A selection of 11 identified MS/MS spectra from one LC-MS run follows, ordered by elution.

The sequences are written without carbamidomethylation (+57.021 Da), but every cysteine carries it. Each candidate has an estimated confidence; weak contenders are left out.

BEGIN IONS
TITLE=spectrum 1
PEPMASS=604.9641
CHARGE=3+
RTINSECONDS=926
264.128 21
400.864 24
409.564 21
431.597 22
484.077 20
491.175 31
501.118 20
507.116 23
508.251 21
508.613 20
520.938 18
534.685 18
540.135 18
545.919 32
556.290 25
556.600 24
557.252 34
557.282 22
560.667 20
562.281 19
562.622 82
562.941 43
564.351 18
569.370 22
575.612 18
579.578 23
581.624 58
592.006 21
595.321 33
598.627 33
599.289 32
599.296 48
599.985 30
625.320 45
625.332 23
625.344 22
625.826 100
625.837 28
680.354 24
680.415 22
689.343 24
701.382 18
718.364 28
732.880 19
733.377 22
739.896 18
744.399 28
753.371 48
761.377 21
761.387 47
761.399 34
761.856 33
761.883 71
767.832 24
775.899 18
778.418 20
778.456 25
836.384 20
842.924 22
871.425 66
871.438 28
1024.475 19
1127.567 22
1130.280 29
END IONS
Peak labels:
- 761.88: y(13) 2+ 13C
- 871.43: y(15) 2+
- 761.39: y(13) 2+
- 599.29: p-NH3 3+
- 625.84: y(10) 2+ 13C
- 689.34: y(11) 2+
- 625.33: y(10) 2+
- 733.38: y(12) 2+ 13C
- 842.92: y(14) 2+
- 1127.57: b(11)
- 562.28: y(14) 3+
- 732.88: y(12) 2+
Interpretation: AGYGSQPKPIQHNQCK
Assignment confidence: good

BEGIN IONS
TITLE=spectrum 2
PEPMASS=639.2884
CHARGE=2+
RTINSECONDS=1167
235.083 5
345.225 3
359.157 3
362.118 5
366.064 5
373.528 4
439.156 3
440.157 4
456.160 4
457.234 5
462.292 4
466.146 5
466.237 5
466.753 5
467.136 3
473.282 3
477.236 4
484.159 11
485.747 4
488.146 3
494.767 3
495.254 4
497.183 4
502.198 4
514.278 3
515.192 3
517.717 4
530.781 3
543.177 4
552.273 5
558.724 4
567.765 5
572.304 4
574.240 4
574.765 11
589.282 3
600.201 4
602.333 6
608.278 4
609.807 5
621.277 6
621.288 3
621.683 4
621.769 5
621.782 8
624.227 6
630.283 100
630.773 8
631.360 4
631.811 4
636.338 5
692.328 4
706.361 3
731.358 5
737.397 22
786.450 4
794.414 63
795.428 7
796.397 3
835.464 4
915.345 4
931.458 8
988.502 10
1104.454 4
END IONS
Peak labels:
- 630.28: p-H2O 2+
- 794.41: y(8)
- 737.40: y(7)
- 574.77: y(11) 2+
- 484.16: b(4)
- 988.50: y(10)
- 931.46: y(9)
- 630.77: p-NH3 2+
- 624.23: b(6)-H2O
- 636.34: y(6)
- 466.24: y(9) 2+
- 466.15: b(4)-H2O
- 457.23: y(9)-H2O 2+
- 915.35: b(9)-H2O
- 485.75: y(10)-H2O 2+
- 473.28: y(5)
- 345.23: y(3)
Interpretation: ECGHGTYGAGLR
Assignment confidence: firm

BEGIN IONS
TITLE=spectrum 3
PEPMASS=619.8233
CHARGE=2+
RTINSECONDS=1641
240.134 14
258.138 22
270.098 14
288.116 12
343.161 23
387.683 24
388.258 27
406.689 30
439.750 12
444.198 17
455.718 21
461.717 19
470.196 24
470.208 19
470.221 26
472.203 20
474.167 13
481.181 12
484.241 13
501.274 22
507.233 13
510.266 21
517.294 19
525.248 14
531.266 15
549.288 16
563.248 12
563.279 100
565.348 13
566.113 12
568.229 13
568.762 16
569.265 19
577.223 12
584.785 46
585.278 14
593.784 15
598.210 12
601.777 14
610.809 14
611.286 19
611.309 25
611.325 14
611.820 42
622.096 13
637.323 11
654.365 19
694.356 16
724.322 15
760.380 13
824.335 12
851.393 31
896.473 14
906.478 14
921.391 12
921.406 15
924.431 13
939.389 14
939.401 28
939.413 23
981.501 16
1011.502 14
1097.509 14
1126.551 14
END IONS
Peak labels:
- 563.28: y(9) 2+
- 851.39: b(7)
- 388.26: y(3)
- 611.31: p-NH3 2+
- 343.16: b(3)
- 472.20: b(4)
- 654.37: y(5)
- 517.29: y(4)
- 896.47: y(7)
- 585.28: b(5)
- 1011.50: y(8)
- 610.81: p-H2O 2+
- 637.32: y(5)-NH3
Interpretation: LNDELHELQK
Assignment confidence: firm

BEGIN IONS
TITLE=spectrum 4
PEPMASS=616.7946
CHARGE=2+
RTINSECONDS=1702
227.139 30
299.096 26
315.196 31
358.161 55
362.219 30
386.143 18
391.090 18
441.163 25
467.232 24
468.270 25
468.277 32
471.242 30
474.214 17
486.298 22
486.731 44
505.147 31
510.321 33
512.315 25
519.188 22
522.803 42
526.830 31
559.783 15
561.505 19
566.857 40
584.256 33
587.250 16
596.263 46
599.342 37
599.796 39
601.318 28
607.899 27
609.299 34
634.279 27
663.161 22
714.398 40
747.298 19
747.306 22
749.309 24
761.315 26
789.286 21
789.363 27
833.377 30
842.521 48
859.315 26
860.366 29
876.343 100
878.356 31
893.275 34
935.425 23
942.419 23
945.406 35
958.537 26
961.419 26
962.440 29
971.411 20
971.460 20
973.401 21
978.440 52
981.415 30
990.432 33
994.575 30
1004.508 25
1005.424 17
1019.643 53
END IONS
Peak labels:
- 876.34: b(7)
- 714.40: y(6)
- 468.28: y(4)-H2O
- 227.14: y(2)-NH3
- 601.32: y(5)
- 859.32: b(7)-NH3
- 486.30: y(4)
- 519.19: b(4)
- 971.41: b(8)-H2O
- 747.30: b(6)
- 391.09: b(3)
Interpretation: DCDKLDEIPK
Assignment confidence: firm

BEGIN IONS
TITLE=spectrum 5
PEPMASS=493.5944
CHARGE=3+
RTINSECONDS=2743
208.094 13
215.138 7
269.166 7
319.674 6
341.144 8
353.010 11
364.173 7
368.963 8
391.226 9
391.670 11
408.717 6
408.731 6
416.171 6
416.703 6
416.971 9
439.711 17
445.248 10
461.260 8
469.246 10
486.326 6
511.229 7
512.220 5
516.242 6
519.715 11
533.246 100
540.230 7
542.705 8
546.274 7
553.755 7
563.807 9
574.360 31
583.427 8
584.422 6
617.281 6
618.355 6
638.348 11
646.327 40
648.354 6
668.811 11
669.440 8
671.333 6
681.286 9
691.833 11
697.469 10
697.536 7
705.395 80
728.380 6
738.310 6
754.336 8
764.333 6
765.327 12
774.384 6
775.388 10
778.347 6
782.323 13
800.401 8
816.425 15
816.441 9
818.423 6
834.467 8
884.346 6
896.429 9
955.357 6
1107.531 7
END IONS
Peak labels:
- 533.25: b(5)
- 705.40: y(6)
- 646.33: b(6)
- 574.36: y(5)
- 816.43: y(7)-NH3
- 553.76: b(10) 2+
- 408.72: y(7)-NH3 2+
- 774.38: b(7)
Interpretation: GRFGDLQMNSLLK
Assignment confidence: good

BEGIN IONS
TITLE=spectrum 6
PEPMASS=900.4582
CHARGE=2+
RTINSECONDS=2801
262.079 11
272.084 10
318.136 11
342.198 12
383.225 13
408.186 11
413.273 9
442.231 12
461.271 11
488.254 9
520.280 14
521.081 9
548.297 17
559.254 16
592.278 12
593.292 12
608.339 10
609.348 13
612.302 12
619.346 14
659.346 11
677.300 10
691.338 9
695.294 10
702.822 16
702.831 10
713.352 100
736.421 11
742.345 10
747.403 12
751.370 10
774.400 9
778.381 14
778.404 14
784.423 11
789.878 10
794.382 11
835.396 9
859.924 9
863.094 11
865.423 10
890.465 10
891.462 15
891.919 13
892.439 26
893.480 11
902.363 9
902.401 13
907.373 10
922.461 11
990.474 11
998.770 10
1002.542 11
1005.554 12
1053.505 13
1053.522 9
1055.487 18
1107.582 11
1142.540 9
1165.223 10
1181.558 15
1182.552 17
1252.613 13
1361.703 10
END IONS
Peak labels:
- 1182.55: y(10) 13C
- 1181.56: y(10)
- 891.46: p-H2O 2+
- 619.35: b(6)
- 1252.61: y(11)
- 383.23: b(4)-H2O
- 1053.51: y(9)
- 747.40: b(7)
- 922.46: y(8)
- 794.38: y(14) 2+
- 990.47: b(9)-NH3
- 742.35: y(13)-NH3 2+
- 608.34: y(5)
- 691.34: y(12)-H2O 2+
- 835.40: y(15)-NH3 2+
Interpretation: IVSTFAQMEGQSFQVK
Assignment confidence: good

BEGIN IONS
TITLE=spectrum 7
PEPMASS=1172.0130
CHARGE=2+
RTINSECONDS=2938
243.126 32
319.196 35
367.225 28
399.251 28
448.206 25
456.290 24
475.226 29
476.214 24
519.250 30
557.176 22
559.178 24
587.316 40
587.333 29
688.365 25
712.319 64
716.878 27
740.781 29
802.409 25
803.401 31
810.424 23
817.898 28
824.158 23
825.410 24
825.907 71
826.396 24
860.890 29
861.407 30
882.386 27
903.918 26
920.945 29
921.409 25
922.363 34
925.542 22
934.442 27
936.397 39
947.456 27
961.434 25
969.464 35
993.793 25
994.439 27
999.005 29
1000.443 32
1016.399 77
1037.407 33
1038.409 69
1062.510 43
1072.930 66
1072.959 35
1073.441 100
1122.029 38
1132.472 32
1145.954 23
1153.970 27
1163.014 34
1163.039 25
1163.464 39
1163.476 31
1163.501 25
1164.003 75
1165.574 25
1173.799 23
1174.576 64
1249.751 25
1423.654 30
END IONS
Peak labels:
- 1073.44: y(19) 2+ 13C
- 1016.40: y(18) 2+
- 1072.93: y(19) 2+
- 1062.51: b(10)
- 587.32: b(6)
- 922.36: y(8)
- 1163.01: p-H2O 2+
- 1037.41: y(9)
- 1132.47: y(10)-H2O
- 519.25: y(5)
- 1163.50: p-NH3 2+
- 802.41: b(8)
- 456.29: b(5)
Interpretation: VVLSGMNTMEMIDENCASADR
Assignment confidence: good

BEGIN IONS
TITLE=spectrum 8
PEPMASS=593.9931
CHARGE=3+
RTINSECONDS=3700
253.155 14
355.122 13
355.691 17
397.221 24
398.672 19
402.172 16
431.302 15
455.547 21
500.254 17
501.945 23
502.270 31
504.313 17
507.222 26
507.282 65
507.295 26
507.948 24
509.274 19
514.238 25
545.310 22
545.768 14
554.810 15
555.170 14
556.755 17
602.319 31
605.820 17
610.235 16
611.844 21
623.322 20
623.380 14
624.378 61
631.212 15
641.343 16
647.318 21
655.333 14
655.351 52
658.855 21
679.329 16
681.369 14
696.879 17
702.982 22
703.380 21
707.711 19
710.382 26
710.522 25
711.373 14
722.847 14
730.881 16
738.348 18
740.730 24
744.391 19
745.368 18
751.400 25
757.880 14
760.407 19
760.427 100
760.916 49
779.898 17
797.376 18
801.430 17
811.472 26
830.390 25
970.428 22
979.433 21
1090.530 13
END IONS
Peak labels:
- 760.43: y(14) 2+
- 507.28: y(14) 3+
- 624.38: y(6)
- 655.35: y(12) 2+
- 751.40: y(14)-H2O 2+
- 397.22: y(7)-NH3 2+
- 611.84: y(11) 2+
- 703.38: y(13)-NH3 2+
- 554.81: y(10) 2+
- 655.33: b(6)-NH3
Interpretation: FLPLSNLNAWGHLIGK
Assignment confidence: good

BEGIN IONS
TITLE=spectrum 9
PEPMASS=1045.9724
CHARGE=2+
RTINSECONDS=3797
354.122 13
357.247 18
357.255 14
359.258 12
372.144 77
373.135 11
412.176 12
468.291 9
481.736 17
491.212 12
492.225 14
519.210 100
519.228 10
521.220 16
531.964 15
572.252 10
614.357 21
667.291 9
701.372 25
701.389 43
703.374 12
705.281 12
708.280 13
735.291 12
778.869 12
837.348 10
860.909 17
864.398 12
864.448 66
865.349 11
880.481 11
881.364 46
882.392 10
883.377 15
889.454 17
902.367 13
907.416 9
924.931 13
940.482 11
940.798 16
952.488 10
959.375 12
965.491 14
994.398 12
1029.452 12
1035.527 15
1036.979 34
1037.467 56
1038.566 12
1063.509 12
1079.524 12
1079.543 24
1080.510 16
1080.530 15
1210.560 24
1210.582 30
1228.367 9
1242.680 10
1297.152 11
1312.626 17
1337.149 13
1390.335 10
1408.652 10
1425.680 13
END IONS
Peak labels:
- 519.21: b(4)
- 372.14: b(3)
- 864.45: y(7)
- 1037.47: p-NH3 2+
- 881.36: b(7)
- 701.39: y(6)
- 1036.98: p-H2O 2+
- 1210.58: y(10)
- 1079.54: y(9)
- 614.36: y(5)
- 357.25: y(3)
- 965.49: y(8)
- 1425.68: y(12)
- 924.93: y(15) 2+
- 491.21: a(4)
- 994.40: b(8)-H2O
- 1408.65: y(12)-NH3
Interpretation: [Acetyl]-AEEFFNTMNTYSEQPLK
Assignment confidence: firm

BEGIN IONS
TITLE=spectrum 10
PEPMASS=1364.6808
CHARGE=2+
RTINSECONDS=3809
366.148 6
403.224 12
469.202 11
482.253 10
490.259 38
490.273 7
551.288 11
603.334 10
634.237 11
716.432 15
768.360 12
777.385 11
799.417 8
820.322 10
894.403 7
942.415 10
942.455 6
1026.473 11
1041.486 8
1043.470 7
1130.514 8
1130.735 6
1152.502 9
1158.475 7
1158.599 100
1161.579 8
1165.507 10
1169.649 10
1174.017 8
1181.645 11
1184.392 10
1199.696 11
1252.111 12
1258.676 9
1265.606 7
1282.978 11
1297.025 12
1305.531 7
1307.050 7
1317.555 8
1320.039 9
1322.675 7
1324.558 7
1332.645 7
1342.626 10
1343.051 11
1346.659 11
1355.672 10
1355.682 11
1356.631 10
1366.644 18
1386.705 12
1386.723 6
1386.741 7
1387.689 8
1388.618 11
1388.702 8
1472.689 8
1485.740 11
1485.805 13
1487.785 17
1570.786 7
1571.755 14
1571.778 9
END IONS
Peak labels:
- 1158.60: y(10)
- 490.26: y(4)
- 716.43: y(6)
- 1485.81: y(13)
- 768.36: b(7)
- 403.22: y(3)
- 1386.71: y(12)
- 1355.67: p-H2O 2+
- 942.42: b(9)
- 1342.63: b(13)
- 1571.78: b(15) 13C
- 1130.51: b(11)
- 1043.47: b(10)
- 1570.79: b(15)
Interpretation: GYFITADSSTSLVEVPSEELISIDR
Assignment confidence: good

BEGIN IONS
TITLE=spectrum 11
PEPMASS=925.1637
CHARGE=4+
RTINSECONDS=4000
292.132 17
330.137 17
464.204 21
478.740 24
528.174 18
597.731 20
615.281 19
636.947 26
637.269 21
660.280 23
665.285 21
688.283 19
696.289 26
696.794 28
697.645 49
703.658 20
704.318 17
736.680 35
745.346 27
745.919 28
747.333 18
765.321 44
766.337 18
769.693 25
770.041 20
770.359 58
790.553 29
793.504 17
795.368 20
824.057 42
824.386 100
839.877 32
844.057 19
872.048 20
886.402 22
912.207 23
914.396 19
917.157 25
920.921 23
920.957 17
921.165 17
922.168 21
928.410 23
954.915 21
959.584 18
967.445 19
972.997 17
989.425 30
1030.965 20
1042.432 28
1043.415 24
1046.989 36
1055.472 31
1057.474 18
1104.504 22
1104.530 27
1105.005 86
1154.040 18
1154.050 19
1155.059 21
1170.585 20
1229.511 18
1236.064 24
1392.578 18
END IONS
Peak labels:
- 824.39: b(23) 3+ 13C
- 765.32: y(6)
- 824.06: b(23) 3+
- 736.68: b(21) 3+
- 989.43: b(19)-H2O 2+
- 696.79: y(10) 2+ 13C
- 1042.43: y(8)
- 636.95: b(18) 3+
- 696.29: y(10) 2+
- 769.69: b(22) 3+
- 928.41: y(7)
- 920.92: p-NH3 4+
- 1104.50: b(21) 2+
- 886.40: y(14)-H2O 2+
- 954.92: b(18) 2+
- 637.27: y(5)
- 703.66: b(20) 3+
- 795.37: y(12) 2+
- 1154.04: b(22) 2+
- 747.33: y(6)-H2O
- 921.17: p-NH3 4+ 13C
Interpretation: MYFLTAHHCGMGTASTAASIVVYWNYQNSTCR
Assignment confidence: good

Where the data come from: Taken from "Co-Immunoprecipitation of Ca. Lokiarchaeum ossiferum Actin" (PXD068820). Sampled organism(s): Candidatus Lokiarchaeum ossiferum. Proteins were subjected to digestion with trypsin. Instrument | timsTOF HT.